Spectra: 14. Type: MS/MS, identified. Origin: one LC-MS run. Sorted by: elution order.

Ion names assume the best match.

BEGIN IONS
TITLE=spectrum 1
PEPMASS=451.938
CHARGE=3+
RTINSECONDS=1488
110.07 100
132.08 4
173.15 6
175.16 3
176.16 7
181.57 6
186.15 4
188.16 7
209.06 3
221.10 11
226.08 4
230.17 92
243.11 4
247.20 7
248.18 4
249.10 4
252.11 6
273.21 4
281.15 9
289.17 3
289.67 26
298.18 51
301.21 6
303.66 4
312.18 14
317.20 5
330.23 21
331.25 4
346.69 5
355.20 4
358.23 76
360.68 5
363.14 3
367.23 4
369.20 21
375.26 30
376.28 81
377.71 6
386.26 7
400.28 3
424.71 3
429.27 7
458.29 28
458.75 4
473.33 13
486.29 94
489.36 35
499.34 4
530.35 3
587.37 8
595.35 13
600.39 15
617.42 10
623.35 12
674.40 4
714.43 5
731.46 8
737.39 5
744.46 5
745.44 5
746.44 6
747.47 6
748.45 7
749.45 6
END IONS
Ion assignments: 376.28 y1+ +K(+229.16), 489.36 y2+ +L, 617.42 y3+ +Q, 731.46 y4+ +N, 358.23 b1+ +(+229.16)-Q, 486.29 b2+ +Q, 623.35 b3+ +H, 312.18 b3++, 737.39 b4+ +N, 369.20 b4++, 600.39 y3-NH3+, 714.43 y4-NH3+, 303.66 b3-NH3++, 360.68 b4-NH3++, 424.71 b5-NH3++, 330.23 a1+, 458.29 a2+, 595.35 a3+, 243.11 int. NQ, 252.11 int. HN, 110.07 Imm-H, 230.17 tag ion
Peptide matches:
#1 (+229.16)-QQHNQLK(+229.16) [99%]

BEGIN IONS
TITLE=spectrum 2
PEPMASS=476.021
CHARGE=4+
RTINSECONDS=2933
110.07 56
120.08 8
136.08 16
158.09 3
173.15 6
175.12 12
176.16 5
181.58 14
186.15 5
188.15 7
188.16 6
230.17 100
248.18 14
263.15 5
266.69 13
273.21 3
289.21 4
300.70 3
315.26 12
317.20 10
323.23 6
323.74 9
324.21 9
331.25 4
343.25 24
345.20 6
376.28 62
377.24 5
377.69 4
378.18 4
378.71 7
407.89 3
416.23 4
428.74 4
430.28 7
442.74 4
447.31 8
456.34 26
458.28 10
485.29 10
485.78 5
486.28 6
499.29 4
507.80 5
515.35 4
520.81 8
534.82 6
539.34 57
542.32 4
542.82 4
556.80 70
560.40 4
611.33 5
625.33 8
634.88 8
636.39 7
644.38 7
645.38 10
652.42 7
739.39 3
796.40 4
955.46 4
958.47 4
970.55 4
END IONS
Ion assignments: 376.28 y1+ +K(+229.16), 539.34 y2+ +Y, 652.42 y3+ +I, 317.20 b1+ +(+229.16)-S, 485.29 b3+ +PA, 378.71 b5++ +RD, 442.74 b6++ +Q, 499.29 b7++ +L, 556.80 b8++ +D, 625.33 b9++ +H, 739.39 b5-NH3+, 289.21 a1+, 110.07 Imm-H, 136.08 Imm-Y, 230.17 tag ion
Peptide matches:
#1 (+229.16)-SPARDQLDHIYK(+229.16) [99%]

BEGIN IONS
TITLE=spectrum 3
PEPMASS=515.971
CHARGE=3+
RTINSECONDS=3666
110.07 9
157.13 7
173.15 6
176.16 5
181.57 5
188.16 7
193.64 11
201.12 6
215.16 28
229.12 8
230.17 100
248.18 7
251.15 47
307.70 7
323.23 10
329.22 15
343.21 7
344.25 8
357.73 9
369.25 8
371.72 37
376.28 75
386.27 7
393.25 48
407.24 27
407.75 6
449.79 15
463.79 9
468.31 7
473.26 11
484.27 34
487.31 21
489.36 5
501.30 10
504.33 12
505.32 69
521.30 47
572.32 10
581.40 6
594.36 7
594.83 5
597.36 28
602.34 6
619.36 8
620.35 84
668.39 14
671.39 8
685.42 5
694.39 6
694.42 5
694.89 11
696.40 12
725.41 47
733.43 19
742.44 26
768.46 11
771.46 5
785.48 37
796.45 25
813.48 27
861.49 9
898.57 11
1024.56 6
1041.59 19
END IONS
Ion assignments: 376.28 y1+ +K(+229.16), 505.32 y2+ +E, 620.35 y3+ +D, 733.43 y4+ +L, 861.49 y6+ +GA, 386.27 b1+ +(+229.16)-R, 193.64 b1++, 501.30 b2+ +D, 251.15 b2++, 307.70 b3++ +L, 685.42 b4+ +A, 343.21 b4++, 742.44 b5+ +G, 371.72 b5++, 813.48 b6+ +A, 407.24 b6++, 463.79 b7++ +L, 1041.59 b8+ +D, 521.30 b8++, 487.31 y2-H2O+, 602.34 y3-H2O+, 484.27 b2-NH3+, 597.36 b3-NH3+, 668.39 b4-NH3+, 725.41 b5-NH3+, 796.45 b6-NH3+, 1024.56 b8-NH3+, 785.48 a6+, 201.12 int. DL-CO, 229.12 int. DL, 230.17 tag ion
Peptide matches:
#1 (+229.16)-RDLAGALDEK(+229.16) [99%]

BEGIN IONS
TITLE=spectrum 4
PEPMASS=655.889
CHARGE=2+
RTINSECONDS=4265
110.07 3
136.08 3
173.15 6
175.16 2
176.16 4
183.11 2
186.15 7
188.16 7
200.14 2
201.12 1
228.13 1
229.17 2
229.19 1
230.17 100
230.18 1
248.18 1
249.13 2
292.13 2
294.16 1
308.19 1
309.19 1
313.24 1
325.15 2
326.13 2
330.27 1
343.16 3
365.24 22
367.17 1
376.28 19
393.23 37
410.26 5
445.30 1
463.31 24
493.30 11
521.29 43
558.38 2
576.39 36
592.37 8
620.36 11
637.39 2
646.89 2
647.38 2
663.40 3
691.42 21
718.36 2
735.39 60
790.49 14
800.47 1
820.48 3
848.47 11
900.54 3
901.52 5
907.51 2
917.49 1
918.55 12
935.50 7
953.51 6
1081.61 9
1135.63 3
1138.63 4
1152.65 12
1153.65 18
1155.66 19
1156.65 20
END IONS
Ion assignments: 376.28 y1+ +K(+229.16), 463.31 y2+ +S, 576.39 y3+ +L, 691.42 y4+ +D, 790.49 y5+ +V, 918.55 y6+ +Q, 393.23 b1+ +(+229.16)-Y, 521.29 b2+ +Q, 620.36 b3+ +V, 735.39 b4+ +D, 848.47 b5+ +L, 935.50 b6+ +S, 445.30 y2-H2O+, 558.38 y3-H2O+, 900.54 y6-H2O+, 901.52 y6-NH3+, 718.36 b4-NH3+, 917.49 b6-H2O+, 365.24 a1+, 493.30 a2+, 592.37 a3+, 820.48 a5+, 907.51 a6+, 646.89 p-H2O++, 647.38 p-NH3++, 183.11 int. LS-H2O, 200.14 int. QV-CO, 201.12 int. LS, 228.13 int. QV, 343.16 int. QVD, 136.08 Imm-Y, 230.17 tag ion
Peptide matches:
#1 (+229.16)-YQVDLSK(+229.16) [99%]

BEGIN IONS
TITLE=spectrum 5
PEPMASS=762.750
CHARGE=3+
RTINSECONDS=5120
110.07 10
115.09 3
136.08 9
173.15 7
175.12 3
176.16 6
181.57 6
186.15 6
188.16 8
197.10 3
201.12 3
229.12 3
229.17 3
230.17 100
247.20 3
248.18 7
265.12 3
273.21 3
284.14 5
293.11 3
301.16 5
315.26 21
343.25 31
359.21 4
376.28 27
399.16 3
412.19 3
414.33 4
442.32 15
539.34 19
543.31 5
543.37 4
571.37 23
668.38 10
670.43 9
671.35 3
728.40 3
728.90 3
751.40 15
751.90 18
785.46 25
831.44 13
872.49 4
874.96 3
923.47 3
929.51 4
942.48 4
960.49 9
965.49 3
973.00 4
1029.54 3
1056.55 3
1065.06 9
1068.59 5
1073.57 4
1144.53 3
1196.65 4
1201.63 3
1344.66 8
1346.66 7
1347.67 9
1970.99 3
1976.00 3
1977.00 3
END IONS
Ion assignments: 376.28 y1+ +K(+229.16), 539.34 y2+ +Y, 668.38 y3+ +E, 831.44 y4+ +Y, 960.49 y5+ +E, 1073.57 y6+ +I, 1201.63 y7+ +Q, 751.40 y10++ +SGR, 343.25 b1+ +(+229.16)-L, 442.32 b2+ +V, 571.37 b3+ +E, 670.43 b4+ +V, 785.46 b5+ +D, 872.49 b6+ +S, 929.51 b7+ +G, 543.31 b8++ +R, 728.40 b11++ +QIE, 942.48 y5-H2O+, 1056.55 y6-NH3+, 1068.59 b8-NH3+, 1196.65 b9-NH3+, 315.26 a1+, 414.33 a2+, 543.37 a3+, 201.12 int. VE-CO, 229.12 int. VE, 265.12 int. EY-CO, 293.11 int. EY, 301.16 int. SGR, 136.08 Imm-Y, 230.17 tag ion, 728.90 b11++ 13C, 751.90 y10++ 13C
Peptide matches:
#1 (+229.16)-LVEVDSGRQIEYEYK(+229.16) [99%]

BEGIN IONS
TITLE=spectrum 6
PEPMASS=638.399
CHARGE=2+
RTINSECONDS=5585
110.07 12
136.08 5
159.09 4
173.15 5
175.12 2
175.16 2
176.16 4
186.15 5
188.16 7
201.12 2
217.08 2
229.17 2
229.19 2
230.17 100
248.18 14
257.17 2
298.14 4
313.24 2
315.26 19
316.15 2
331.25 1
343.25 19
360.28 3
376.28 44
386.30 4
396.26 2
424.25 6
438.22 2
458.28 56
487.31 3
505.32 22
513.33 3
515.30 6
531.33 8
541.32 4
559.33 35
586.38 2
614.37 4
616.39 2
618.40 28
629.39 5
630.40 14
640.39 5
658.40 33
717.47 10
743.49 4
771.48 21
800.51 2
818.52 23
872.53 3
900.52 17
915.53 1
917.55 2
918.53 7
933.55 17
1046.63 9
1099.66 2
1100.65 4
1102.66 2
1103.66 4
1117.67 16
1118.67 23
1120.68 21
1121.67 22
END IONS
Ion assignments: 376.28 y1+ +K(+229.16), 505.32 y2+ +E, 618.40 y3+ +L, 717.47 y4+ +V, 818.52 y5+ +T, 933.55 y6+ +D, 343.25 b1+ +(+229.16)-L, 458.28 b2+ +D, 559.33 b3+ +T, 658.40 b4+ +V, 771.48 b5+ +L, 900.52 b6+ +E, 487.31 y2-H2O+, 800.51 y5-H2O+, 915.53 y6-H2O+, 541.32 b3-H2O+, 640.39 b4-H2O+, 315.26 a1+, 531.33 a3+, 630.40 a4+, 743.49 a5+, 872.53 a6+, 629.39 p-H2O++, 201.12 int. TV, 217.08 int. DT, 298.14 int. DTV-H2O, 316.15 int. DTV, 230.17 tag ion
Peptide matches:
#1 (+229.16)-LDTVLEK(+229.16) [99%]

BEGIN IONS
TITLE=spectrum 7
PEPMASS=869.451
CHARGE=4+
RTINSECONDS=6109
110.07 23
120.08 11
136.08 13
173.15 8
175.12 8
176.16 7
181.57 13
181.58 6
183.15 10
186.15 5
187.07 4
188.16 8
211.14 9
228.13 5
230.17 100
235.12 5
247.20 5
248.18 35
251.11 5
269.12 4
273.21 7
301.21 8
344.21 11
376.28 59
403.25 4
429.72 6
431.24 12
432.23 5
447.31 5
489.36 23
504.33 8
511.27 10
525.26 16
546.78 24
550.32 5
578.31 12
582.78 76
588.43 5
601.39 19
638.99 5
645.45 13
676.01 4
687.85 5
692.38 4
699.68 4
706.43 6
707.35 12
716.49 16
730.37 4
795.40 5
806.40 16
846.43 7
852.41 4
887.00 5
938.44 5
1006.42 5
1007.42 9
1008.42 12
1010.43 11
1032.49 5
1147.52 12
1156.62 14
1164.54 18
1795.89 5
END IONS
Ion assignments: 376.28 y1+ +K(+229.16), 489.36 y2+ +L, 588.43 y3+ +V, 645.45 y4+ +G, 716.49 y5+ +A, 344.21 b1+ +(+229.16)-N, 431.24 b2+ +S, 578.31 b3+ +F, 707.35 b4+ +E, 432.23 b5++ +R, 525.26 b7++ +GE, 1164.54 b8+ +D, 582.78 b8++, 687.85 b10++ +PL, 852.41 b13++ +VDD, 846.43 b5-NH3+, 1032.49 b7-NH3+, 1147.52 b8-NH3+, 403.25 a2+, 550.32 a3+, 183.15 int. PL-CO, 187.07 int. GE, 211.14 int. PL, 228.13 int. IN, 120.08 Imm-F, 230.17 tag ion
Peptide matches:
#1 (+229.16)-NSFERGEDPLVDDQNERDINSVAGVLK(+229.16) [99%]

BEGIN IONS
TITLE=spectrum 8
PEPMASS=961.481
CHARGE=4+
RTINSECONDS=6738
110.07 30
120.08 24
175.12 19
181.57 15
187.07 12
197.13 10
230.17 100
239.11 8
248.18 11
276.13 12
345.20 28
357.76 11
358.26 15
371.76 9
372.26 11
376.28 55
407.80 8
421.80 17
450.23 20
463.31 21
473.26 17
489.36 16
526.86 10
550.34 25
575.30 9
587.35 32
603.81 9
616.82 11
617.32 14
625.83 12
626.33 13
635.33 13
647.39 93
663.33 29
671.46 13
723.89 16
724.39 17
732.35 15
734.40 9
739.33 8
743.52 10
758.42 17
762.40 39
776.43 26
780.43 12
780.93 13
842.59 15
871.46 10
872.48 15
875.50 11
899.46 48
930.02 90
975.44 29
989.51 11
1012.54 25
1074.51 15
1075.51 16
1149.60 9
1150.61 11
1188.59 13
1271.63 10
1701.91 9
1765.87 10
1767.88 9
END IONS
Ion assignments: 376.28 y1+ +K(+229.16), 463.31 y2+ +S, 550.34 y3+ +S, 647.39 y4+ +P, 776.43 y5+ +E, 875.50 y6+ +V, 345.20 b1+ +(+229.16)-D, 663.33 b4+ +NGF, 762.40 b5+ +V, 899.46 b6+ +H, 450.23 b6++, 1012.54 b7+ +I, 1149.60 b8+ +H, 575.30 b8++, 625.83 b9++ +T, 723.89 b11++ +PV, 780.43 b12++ +L, 358.26 y1-H2O+, 758.42 y5-H2O+, 616.82 b9-H2O++, 635.33 a4+, 734.40 a5+, 871.46 a6+, 187.07 int. EG, 197.13 int. PV, 239.11 int. HT, 276.13 int. FQ, 110.07 Imm-H, 120.08 Imm-F, 230.17 tag ion, 617.32 b9-H2O++ 13C, 626.33 b9++ 13C, 724.39 b11++ 13C, 780.93 b12++ 13C, 1150.61 b8+ 13C
Peptide matches:
#1 (+229.16)-DNGFVHIHTPVLTSNDC(+57.02)EGAGELFQVEPSSK(+229.16) [99%]

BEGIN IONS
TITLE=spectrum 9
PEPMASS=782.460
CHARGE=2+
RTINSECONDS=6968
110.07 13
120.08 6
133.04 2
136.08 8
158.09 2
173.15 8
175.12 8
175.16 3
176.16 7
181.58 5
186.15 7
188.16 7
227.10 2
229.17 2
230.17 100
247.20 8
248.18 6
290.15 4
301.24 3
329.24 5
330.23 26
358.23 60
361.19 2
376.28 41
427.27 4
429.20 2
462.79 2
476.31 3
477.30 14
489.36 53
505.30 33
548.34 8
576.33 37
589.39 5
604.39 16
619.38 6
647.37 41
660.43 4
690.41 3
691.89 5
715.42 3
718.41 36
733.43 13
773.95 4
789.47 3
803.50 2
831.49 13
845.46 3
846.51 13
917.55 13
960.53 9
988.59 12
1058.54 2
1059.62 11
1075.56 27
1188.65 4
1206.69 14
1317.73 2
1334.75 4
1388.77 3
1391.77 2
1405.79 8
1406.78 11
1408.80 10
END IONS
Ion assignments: 376.28 y1+ +K(+229.16), 489.36 y2+ +L, 604.39 y3+ +D, 733.43 y4+ +E, 846.51 y5+ +L, 917.55 y6+ +A, 988.59 y7+ +A, 1059.62 y8+ +A, 1206.69 y9+ +F, 358.23 b1+ +(+229.16)-Q, 505.30 b2+ +F, 576.33 b3+ +A, 647.37 b4+ +A, 718.41 b5+ +A, 831.49 b6+ +L, 960.53 b7+ +E, 1075.56 b8+ +D, 1188.65 b9+ +L, 715.42 y4-H2O+, 1058.54 b8-NH3+, 330.23 a1+, 477.30 a2+, 548.34 a3+, 619.38 a4+, 690.41 a5+, 803.50 a6+, 773.95 p-NH3++, 290.15 int. FAA, 361.19 int. FAAA, 429.20 int. ALED, 120.08 Imm-F, 230.17 tag ion
Peptide matches:
#1 (+229.16)-QFAAALEDLK(+229.16) [99%]

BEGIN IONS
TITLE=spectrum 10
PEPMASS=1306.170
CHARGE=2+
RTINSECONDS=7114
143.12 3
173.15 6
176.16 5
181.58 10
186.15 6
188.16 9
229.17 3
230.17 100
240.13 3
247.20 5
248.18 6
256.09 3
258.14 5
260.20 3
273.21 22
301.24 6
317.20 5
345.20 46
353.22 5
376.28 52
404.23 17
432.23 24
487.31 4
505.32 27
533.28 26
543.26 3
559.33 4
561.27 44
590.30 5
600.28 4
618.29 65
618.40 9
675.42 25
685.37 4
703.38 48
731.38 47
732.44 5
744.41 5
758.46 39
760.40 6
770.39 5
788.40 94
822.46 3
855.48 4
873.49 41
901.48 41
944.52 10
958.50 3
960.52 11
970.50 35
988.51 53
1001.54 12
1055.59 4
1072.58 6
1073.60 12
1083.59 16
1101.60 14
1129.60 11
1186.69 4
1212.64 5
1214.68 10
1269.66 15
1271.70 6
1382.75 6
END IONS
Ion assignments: 376.28 y1+ +K(+229.16), 505.32 y2+ +E, 618.40 y3+ +L, 675.42 y4+ +G, 822.46 y5+ +M(+15.99), 345.20 b1+ +(+229.16)-D, 432.23 b2+ +S, 561.27 b3+ +E, 618.29 b4+ +G, 731.38 b5+ +L, 788.40 b6+ +G, 901.48 b7+ +I, 988.51 b8+ +S, 1101.60 b9+ +I, 1214.68 b10+ +I, 1271.70 b11+ +G, 487.31 y2-H2O+, 758.46 y5-CH4SO+, 944.52 y7-CH4SO+, 1001.54 y8-CH4SO+, 1072.58 y9-CH4SO+, 1129.60 y10-CH4SO+, 543.26 b3-H2O+, 600.28 b4-H2O+, 770.39 b6-H2O+, 970.50 b8-H2O+, 1083.59 b9-H2O+, 317.20 a1+, 404.23 a2+, 533.28 a3+, 590.30 a4+, 703.38 a5+, 760.40 a6+, 873.49 a7+, 960.52 a8+, 1073.60 a9+, 1186.69 a10+, 240.13 int. GIS-H2O, 258.14 int. GIS, 230.17 tag ion
Peptide matches:
#1 (+229.16)-DSEGLGISIIGM(+15.99)GAGADM(+15.99)GLEK(+229.16) [99%]

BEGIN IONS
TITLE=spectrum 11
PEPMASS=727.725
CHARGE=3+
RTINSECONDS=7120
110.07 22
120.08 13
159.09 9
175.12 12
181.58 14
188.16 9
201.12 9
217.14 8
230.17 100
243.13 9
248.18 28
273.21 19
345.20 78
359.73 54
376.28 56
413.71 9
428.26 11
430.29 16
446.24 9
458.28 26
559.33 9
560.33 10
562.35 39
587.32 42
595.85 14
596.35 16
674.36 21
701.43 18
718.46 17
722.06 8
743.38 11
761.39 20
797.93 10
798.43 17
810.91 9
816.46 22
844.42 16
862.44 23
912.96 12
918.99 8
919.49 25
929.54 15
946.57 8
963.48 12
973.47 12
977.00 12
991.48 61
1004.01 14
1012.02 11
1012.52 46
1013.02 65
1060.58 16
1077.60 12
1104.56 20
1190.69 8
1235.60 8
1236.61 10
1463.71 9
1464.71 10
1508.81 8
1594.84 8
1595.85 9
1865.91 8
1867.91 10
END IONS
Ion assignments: 376.28 y1+ +K(+229.16), 562.35 y2+ +W, 718.46 y3+ +R, 359.73 y3++, 946.57 y5+ +LD, 1077.60 y6+ +M, 1190.69 y7+ +I, 595.85 y7++, 1594.84 y11+, 797.93 y11++, 918.99 y13++ +IE, 345.20 b1+ +(+229.16)-D, 458.28 b2+ +I, 587.32 b3+ +E, 674.36 b4+ +S, 761.39 b5+ +S, 862.44 b6+ +T, 991.48 b7+ +E, 1104.56 b8+ +I, 1235.60 b9+ +M, 1463.71 b11+ +LD, 701.43 y3-NH3+, 816.46 y4-NH3+, 929.54 y5-NH3+, 1060.58 y6-NH3+, 743.38 b5-H2O+, 844.42 b6-H2O+, 973.47 b7-H2O+, 430.29 a2+, 559.33 a3+, 963.48 a7+, 722.06 p-NH3+++, 243.13 int. IE, 159.09 Imm-W, 230.17 tag ion, 596.35 y7++ 13C, 798.43 y11++ 13C, 1236.61 b9+ 13C, 1464.71 b11+ 13C, 1595.85 y11+ 13C
Peptide matches:
#1 (+229.16)-DIESSTEIMLDRWK(+229.16) [99%]

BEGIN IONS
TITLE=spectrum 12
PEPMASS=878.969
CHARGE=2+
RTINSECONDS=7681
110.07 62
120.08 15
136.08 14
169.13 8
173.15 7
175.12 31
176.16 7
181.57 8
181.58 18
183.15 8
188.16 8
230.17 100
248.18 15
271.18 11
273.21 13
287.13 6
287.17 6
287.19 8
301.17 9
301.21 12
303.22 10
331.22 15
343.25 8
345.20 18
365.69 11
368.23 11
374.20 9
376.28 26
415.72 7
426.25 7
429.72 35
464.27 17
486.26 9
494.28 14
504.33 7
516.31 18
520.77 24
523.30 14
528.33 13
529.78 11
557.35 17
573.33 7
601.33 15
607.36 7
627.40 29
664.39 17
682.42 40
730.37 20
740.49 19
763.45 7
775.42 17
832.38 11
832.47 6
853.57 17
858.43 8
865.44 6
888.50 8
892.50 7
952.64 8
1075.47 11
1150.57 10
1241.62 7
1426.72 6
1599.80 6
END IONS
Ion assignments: 175.12 y1+ +R, 516.31 y4+ +EVL, 865.44 y7+ +SFD, 1150.57 y10+ +GVE, 1426.72 y12+ +YL, 331.22 b1+ +(+229.16)-T, 494.28 b2+ +Y, 607.36 b3+ +L, 664.39 b4+ +G, 763.45 b5+ +V, 892.50 b6+ +E, 1241.62 b9+ +SFD, 271.18 y2-NH3+, 303.22 a1+, 120.08 Imm-F, 136.08 Imm-Y, 230.17 tag ion
Peptide matches:
#1 (+229.16)-TYLGVESFDEVLR [99%]

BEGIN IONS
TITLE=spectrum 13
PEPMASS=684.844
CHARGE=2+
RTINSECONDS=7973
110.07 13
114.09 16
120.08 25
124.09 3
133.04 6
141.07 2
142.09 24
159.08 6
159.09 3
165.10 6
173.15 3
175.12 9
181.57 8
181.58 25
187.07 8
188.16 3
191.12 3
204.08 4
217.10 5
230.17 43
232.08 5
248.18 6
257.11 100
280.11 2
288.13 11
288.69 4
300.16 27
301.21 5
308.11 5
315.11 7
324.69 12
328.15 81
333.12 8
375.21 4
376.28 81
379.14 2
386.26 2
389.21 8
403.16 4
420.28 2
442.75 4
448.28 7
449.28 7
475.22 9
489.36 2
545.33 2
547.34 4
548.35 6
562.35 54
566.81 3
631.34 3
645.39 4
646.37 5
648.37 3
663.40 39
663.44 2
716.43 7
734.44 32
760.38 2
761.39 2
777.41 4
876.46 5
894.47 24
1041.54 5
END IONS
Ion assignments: 376.28 y1+ +K(+229.16), 562.35 y2+ +W, 663.40 y3+ +T, 734.44 y4+ +A, 894.47 y5+ +C(+57.02), 1041.54 y6+ +F, 142.09 b1+ +(+42.01)-V, 257.11 b2+ +D, 328.15 b3+ +A, 475.22 b4+ +F, 545.33 y2-NH3+, 645.39 y3-H2O+, 646.37 y3-NH3+, 716.43 y4-H2O+, 876.46 y5-H2O+, 114.09 a1+, 300.16 a3+, 159.08 int. DA-CO, 187.07 int. DA, 204.08 int. C(+57.02)A-CO, 232.08 int. C(+57.02)A, 280.11 int. FC(+57.02)-CO, 288.13 int. TW, 308.11 int. FC(+57.02), 315.11 int. C(+57.02)AT-H2O, 333.12 int. C(+57.02)AT, 379.14 int. AFC(+57.02), 120.08 Imm-F, 133.04 Imm-C(cam), 159.09 Imm-W, 230.17 tag ion
Peptide matches:
#1 (+42.01)-VDAFC(+57.02)ATWK(+229.16) [99%]

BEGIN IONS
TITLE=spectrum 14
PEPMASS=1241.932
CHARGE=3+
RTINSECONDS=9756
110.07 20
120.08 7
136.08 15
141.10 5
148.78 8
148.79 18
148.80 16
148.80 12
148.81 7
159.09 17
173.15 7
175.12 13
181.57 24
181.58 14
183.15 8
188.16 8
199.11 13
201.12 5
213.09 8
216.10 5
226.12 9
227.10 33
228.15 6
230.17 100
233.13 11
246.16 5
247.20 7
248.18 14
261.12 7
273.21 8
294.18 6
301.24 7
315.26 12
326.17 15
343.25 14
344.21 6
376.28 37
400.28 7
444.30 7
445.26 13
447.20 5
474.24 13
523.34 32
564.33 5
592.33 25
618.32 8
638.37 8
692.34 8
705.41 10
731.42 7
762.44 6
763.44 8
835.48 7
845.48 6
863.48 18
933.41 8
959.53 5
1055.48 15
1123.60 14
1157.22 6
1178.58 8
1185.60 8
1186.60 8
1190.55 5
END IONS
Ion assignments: 376.28 y1+ +K(+229.16), 523.34 y2+ +F, 638.37 y3+ +D, 1185.60 y8+, 344.21 b1+ +(+229.16)-N, 445.26 b2+ +T, 592.33 b3+ +F, 705.41 b4+ +I, 762.44 b5+ +G, 863.48 b6+ +T, 1123.60 b8+ +PY, 845.48 b6-H2O+, 564.33 a3+, 835.48 a6+, 326.17 int. PEV, 447.20 int. PYW, 120.08 Imm-F, 136.08 Imm-Y, 159.09 Imm-W, 230.17 tag ion, 1186.60 y8+ 13C
Peptide matches:
#1 (+229.16)-NTFIGTPYWMAPEVIAC(+57.02)DENPDATYDFK(+229.16) [90%]

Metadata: The sample under study is from Mus musculus. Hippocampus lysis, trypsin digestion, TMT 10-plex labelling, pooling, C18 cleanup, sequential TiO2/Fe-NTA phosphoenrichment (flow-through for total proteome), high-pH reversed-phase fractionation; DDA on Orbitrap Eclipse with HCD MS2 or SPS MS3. Sample details: strain: C57BL/6J background; material: hippocampus; time: postnatal day 20; extract: total proteome (phospho-enrichment flow-through), high-pH reversed-phase fraction; tmt mix: 5 control and 5 Ndr1/2 double knockout hippocampi; fraction: high-pH fraction 4. The enzyme used for digestion was trypsin. Mass spectrometer: Orbitrap Eclipse. Fragmentation method: HCD.